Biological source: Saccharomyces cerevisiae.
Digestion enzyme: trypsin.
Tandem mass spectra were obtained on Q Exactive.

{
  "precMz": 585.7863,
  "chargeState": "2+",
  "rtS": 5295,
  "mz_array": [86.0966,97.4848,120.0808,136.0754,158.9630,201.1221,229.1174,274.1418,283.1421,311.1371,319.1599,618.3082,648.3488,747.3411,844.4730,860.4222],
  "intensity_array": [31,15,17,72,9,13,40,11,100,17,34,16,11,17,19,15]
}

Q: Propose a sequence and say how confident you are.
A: YFIEAVEN[Deamidated]GK (prob. 90%)

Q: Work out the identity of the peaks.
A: 86.10 is Imm-L/I | 120.08 is Imm-F | 136.08 is Imm-Y | 201.12 is int. VE-CO | 229.12 is int. VE | 274.14 is y5²⁺ | 283.14 is a2 | 311.14 is b2 | 319.16 is y3 | 618.31 is y6 | 747.34 is y7 | 860.42 is y8

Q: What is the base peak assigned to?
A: Ion: a2. m/z: 283.1421. Corresponds to the first 2 residues (YF), charge 1+, minus CO.

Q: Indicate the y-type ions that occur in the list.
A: y3, y5, y6, y7 and y8.